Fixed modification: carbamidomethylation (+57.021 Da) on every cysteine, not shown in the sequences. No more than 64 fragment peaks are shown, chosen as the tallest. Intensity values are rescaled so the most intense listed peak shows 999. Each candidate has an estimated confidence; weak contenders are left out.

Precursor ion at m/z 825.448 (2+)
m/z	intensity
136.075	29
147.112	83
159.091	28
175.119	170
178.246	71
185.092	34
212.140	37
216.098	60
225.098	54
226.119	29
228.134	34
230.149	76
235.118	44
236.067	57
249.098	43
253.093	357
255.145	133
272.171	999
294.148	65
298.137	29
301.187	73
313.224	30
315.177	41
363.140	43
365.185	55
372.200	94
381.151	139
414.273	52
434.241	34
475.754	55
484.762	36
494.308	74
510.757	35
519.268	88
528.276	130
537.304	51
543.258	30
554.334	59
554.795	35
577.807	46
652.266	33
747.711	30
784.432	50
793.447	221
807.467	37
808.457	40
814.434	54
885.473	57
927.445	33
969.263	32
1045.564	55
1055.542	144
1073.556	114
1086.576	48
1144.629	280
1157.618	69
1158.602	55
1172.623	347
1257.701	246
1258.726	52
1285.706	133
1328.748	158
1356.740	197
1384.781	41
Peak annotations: 147.112 (y1+ +K), 294.148 (y2+ +M(+15.99)), 365.185 (y3+ +A), 216.098 (b2+ +SQ), 372.200 (b3+ +R), 784.432 (b7+), 885.473 (b8+ +T), 1073.556 (b10+ +TS), 1172.623 (b11+ +V), 1285.706 (b12+ +L), 1356.740 (b13+ +A), 230.149 (y2-CH4SO+), 301.187 (y3-CH4SO+), 414.273 (y4-CH4SO+), 434.241 (b8-H2O++), 484.762 (b9-H2O++), 1055.542 (b10-H2O+), 528.276 (b10-H2O++), 577.807 (b11-H2O++), 1045.564 (a10+), 1144.629 (a11+), 1328.748 (a13+), 793.447 (precursor-CH4SO++)
Leading candidate: SQRPITTTTSVLAM(+15.99)K
Confidence in the match: very strong
Modified residues: oxidation on M14
Molecular formula: C69H124N20O24S
Monoisotopic mass: 1648.8818 Da
Backbone bonds with an ion: 9 of 14
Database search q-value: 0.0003
Neutral mass: 1648.881 Da
Residues whose order the peaks leave open: S1-Q2, P4-T7, T9-S10

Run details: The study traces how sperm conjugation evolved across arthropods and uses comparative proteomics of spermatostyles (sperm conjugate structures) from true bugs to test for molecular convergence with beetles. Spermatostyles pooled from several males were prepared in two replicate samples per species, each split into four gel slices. Recorded for this sample: organism: Cuerna striata; material: spermatostyles (pooled from several males); extract: SDS-PAGE gel slice, in-gel tryptic digest; fraction: gel slice 4. The digesting enzyme was trypsin. Instrument used: Orbitrap Fusion Lumos.